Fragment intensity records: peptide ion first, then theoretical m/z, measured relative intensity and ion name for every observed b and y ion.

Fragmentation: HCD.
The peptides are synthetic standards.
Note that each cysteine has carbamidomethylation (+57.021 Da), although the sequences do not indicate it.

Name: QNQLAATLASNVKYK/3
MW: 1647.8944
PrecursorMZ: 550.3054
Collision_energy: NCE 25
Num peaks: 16
147.113 11 y1
243.109 4 b2
310.176 4 y2
371.167 4 b3
405.229 4 y7 2+
461.771 9 y8 2+
512.295 22 y9 2+
547.814 37 y10 2+
555.289 2 b5
583.332 100 y11 2+
639.874 39 y12 2+
703.904 26 y13 2+
738.414 22 y6
760.925 4 y14 2+
809.452 30 y7
922.536 4 y8

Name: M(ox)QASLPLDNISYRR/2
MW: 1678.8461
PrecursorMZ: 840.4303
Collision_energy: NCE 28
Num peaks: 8
175.119 2 y1
276.101 1 b2
347.138 2 b3
547.254 1 b5
567.307 1 y9 2+
808.442 100 y6
872.418 2 b8
1133.606 2 y9

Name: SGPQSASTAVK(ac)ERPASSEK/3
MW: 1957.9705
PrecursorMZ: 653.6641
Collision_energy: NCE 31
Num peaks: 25
145.061 2 b2
147.113 8 y1
242.114 5 b3
276.155 1 y2
363.187 1 y3
370.172 7 b4
450.219 1 y4
457.204 2 b5
528.241 1 b6
537.283 1 y9 2+
586.817 6 y10 2+
618.309 5 y6
622.336 10 y11 2+
672.859 13 y12 2+
716.376 54 y13 2+
751.894 48 y14 2+
774.410 4 y7
795.410 100 y15 2+
859.439 33 y16 2+
903.453 5 y8
907.966 4 y17 2+
1073.559 8 y9
1172.627 5 y10
1243.664 3 y11
1344.712 1 y12

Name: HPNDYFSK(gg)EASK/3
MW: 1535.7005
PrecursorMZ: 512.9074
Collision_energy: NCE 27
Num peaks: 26
147.113 15 y1
234.145 23 y2
235.119 18 b2
305.182 18 y3
314.130 3 b5 2+
338.685 6 y5 2+
349.162 2 b3
382.201 24 y6 2+
387.664 2 b6 2+
431.180 2 b7 2+
434.225 31 y4
455.735 17 y7 2+
464.189 62 b4
537.267 6 y8 2+
552.249 2 b8 2+
627.252 100 b5
651.802 2 y10 2+
652.289 4 b10 2+
676.362 34 y5
695.805 2 b11 2+
700.328 25 y11 2+
763.394 98 y6
774.321 34 b6
861.353 9 b7
910.463 28 y7
1188.553 3 y9

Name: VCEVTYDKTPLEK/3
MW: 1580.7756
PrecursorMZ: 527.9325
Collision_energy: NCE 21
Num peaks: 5
260.106 25 b2
547.790 6 y9 2+
597.324 12 y10 2+
661.846 100 y11 2+
741.861 88 y12 2+

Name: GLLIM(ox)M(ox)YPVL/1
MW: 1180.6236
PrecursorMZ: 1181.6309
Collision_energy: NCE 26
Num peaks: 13
284.197 5 b3
328.223 19 y3
397.281 4 b4
491.286 16 y4
544.316 9 b5
638.322 14 y5
691.352 25 b6
785.357 20 y6
854.415 100 b7
898.441 5 y7
951.468 5 b8
1011.525 4 y8
1050.536 25 b9

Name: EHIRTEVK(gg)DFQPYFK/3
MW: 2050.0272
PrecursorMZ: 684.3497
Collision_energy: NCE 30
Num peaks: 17
147.113 62 y1
267.109 39 b2
294.181 50 y2
380.193 13 b3
457.245 21 y3
554.297 100 y4
593.798 26 y8 2+
611.812 14 b9 2+
685.347 21 b10 2+
749.376 32 b11 2+
766.384 33 b6
829.424 31 y6
836.428 30 y12 2+
865.453 48 b7
892.970 83 y13 2+
944.451 77 y7
1186.589 19 y8

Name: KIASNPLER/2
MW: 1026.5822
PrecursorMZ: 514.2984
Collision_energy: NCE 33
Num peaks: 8
175.119 7 y1
242.186 4 b2
313.223 2 b3
514.298 65 y4
628.341 5 y5
715.373 20 y6
786.410 100 y7
899.495 42 y8

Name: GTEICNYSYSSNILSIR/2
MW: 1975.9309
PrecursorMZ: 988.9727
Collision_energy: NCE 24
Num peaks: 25
159.076 3 b2
175.119 31 y1
288.119 30 b3
288.203 6 y2
375.235 58 y3
401.203 19 b4
488.319 41 y4
561.234 10 b5
601.403 3 y5
675.277 5 b6
715.446 12 y6
788.875 17 y13 2+
802.478 21 y7
838.340 24 b7
845.417 15 y14 2+
889.510 69 y8
909.938 3 y15 2+
925.372 4 b8
1052.573 47 y9
1088.435 8 b9
1139.605 100 y10
1302.669 38 y11
1416.712 34 y12
1489.626 5 b13
1576.742 37 y13

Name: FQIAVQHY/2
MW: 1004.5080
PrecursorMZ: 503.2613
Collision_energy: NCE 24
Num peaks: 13
276.134 83 b2
319.140 11 y2
365.698 1 y6 2+
389.218 13 b3
412.724 2 b7 2+
429.727 5 y7 2+
447.199 6 y3
460.255 4 b4
546.267 13 y4
559.324 1 b5
617.304 51 y5
730.388 100 y6
858.447 3 y7